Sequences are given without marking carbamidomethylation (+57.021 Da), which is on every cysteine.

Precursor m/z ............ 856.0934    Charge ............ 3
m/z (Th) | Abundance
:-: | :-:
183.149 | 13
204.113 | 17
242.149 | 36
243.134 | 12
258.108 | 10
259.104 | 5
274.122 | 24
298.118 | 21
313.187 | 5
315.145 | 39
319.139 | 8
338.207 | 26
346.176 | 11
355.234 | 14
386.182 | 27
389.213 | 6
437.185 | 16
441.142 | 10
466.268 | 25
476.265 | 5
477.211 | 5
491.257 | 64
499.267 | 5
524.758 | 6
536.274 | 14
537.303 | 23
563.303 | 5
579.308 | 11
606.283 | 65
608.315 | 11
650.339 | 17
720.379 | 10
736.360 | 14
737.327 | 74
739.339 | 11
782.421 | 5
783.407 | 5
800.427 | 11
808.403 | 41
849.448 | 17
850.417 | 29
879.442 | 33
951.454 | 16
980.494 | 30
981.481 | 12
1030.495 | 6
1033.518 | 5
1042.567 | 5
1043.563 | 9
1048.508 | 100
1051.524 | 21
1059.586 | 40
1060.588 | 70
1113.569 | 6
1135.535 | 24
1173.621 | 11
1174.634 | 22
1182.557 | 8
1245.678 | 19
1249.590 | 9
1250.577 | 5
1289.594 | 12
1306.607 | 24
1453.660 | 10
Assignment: WQALSTLLEAFGNSPTIMN(deam)GSATR (prob. 99%)
Modifications: deamidation on N19 | Formula: C112H176N30O37S | Calculated monoisotopic mass: 2565.2533 Da | Precursor error: +2.0 ppm | Matched intensity: 46% | Bond coverage: 15 of 23 | Species: Mus musculus | Measured neutral mass: 2565.258 Da
Assignments: 243.134 [int(LE)]; 259.104 [int(GNS)]; 298.118 [b2-NH3]; 313.187 [int(QAL)]; 315.145 [b2]; 319.139 [int(FGN)]; 386.182 [b3]; 491.257 [y5]; 499.267 [b4]; 524.758 [y10++]; 606.283 [y6]; 737.327 [y7]; 782.421 [b7-H2O]; 783.407 [b7-NH3]; 800.427 [b7]; 850.417 [y8]; 951.454 [y9]; 1030.495 [y10-H2O]; 1042.567 [b9]; 1048.508 [y10]; 1135.535 [y11]; 1249.590 [y12]; 1289.594 [y13-NH3]; 1306.607 [y13]; 1453.660 [y14]

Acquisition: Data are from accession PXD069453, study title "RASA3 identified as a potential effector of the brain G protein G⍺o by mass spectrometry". The sample was taken from Mus musculus. Sample details: material: whole brain lysate immunoprecipitate; treatment: anti-Gαo IP, GDP; dose: 100 µM nucleotide; extract: gel plug in-gel tryptic digest. Protein digestion was performed with trypsin. What were the spectra measured on? Q Exactive Plus.